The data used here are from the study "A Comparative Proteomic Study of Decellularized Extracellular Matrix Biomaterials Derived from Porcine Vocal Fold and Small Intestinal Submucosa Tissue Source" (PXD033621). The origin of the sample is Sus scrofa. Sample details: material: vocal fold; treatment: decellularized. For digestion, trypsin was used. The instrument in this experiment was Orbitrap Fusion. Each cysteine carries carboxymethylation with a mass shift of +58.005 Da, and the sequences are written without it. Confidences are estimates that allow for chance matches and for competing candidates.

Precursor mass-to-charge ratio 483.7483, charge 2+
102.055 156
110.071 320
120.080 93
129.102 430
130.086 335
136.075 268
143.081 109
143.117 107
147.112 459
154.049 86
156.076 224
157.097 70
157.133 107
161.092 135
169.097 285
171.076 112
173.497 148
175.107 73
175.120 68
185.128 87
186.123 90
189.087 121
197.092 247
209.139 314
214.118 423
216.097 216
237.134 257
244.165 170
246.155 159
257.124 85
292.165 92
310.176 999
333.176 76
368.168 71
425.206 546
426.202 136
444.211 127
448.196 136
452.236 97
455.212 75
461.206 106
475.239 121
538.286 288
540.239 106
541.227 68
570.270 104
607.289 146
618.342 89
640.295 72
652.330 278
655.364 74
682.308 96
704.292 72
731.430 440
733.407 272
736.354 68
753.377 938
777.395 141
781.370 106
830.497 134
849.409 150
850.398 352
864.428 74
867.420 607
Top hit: VNTNLDYK (confidence 0.99)
Calculated mass: 965.4818 Da | Mass error: +0.2 ppm | Intensity explained: 55% | Backbone bonds with an ion: 7 of 7 | Precursor neutral mass: 965.482 Da | Order not shown by the fragments: none
Fragment matches: y1-H2O (129.102), y1-NH3 (130.086), Imm-Y (136.075), y1 (147.112), a2 (186.123), b2-NH3 (197.092), b2 (214.118), int(NT) (216.097), y2-H2O (292.165), y2 (310.176), y3 (425.206), int(TNLD) (444.211), precursor-NH3 2+ (475.239), y4 (538.286), b6-NH3 (640.295), y5 (652.330), y6-NH3 (736.354), y6 (753.377), y7-H2O (849.409), y7-NH3 (850.398), y7 (867.420)
Likely also present: HVLATLGEK (2+, m/z 484.28): b2 (237.134), y3 (333.176), y6 (618.342), y7 (731.430), y8 (830.497)